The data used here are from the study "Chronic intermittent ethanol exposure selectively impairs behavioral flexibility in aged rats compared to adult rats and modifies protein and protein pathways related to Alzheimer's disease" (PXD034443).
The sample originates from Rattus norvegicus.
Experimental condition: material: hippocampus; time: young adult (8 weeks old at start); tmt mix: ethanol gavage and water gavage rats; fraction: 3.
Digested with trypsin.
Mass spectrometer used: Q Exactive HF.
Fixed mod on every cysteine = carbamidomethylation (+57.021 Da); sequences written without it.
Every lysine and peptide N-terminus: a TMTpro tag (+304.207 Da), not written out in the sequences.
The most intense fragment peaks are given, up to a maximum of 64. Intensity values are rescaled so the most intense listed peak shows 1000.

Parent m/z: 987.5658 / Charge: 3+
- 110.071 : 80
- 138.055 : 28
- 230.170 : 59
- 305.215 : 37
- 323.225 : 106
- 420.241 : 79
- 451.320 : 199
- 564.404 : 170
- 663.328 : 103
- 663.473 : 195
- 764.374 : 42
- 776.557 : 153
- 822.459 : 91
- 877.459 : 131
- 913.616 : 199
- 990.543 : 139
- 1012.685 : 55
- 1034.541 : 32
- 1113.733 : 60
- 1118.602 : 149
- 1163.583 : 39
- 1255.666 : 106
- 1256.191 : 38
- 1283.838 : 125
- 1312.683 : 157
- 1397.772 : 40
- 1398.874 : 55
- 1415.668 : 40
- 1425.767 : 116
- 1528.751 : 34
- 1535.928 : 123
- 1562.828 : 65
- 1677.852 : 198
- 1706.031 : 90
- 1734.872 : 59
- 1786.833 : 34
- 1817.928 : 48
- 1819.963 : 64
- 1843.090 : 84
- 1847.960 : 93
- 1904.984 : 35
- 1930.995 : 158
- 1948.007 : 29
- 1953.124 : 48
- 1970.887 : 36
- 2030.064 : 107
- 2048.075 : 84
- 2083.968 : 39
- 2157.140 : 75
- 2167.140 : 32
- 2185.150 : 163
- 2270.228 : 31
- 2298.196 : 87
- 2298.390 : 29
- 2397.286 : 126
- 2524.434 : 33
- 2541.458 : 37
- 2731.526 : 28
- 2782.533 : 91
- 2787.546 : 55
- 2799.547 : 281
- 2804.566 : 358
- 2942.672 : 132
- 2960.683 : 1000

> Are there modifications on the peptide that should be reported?
No, none to report.

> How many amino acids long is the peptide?
21 amino acid residues.

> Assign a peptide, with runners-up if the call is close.
DQDTLIQHGIHDGLTVHLVIK
Match confidence: 0.99
Competing matches: none found

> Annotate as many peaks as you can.
110.071 imm. H, 305.215 intact tag, 420.241 b(1), 451.320 y(1), 564.404 y(2), 663.328 b(3), 663.473 y(3), 764.374 b(4), 776.557 y(4), 877.459 b(5), 913.616 y(5), 990.543 b(6), 1012.685 y(6), 1113.733 y(7), 1118.602 b(7), 1255.666 b(8), 1283.838 y(9), 1312.683 b(9), 1397.772 a(10), 1398.874 y(10), 1425.767 b(10), 1535.928 y(11), 1562.828 b(11), 1677.852 b(12), 1706.031 y(13), 1734.872 b(13), 1819.963 a(14), 1843.090 y(14), 1847.960 b(14), 1930.995 b(15)-H2O, 1953.124 y(15)-H2O, 2030.064 b(16)-H2O, 2048.075 b(16), 2157.140 a(17), 2167.140 b(17)-H2O, 2185.150 b(17), 2397.286 b(19), 2524.434 y(20)-NH3, 2541.458 y(20), 2960.683 precursor

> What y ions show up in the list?
y1, y2, y3, y4, y5, y6, y7, y9, y10, y11, y13, y14 and y20.

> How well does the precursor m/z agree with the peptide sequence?
theoretical_mz=987.5653; error=+0.5 ppm.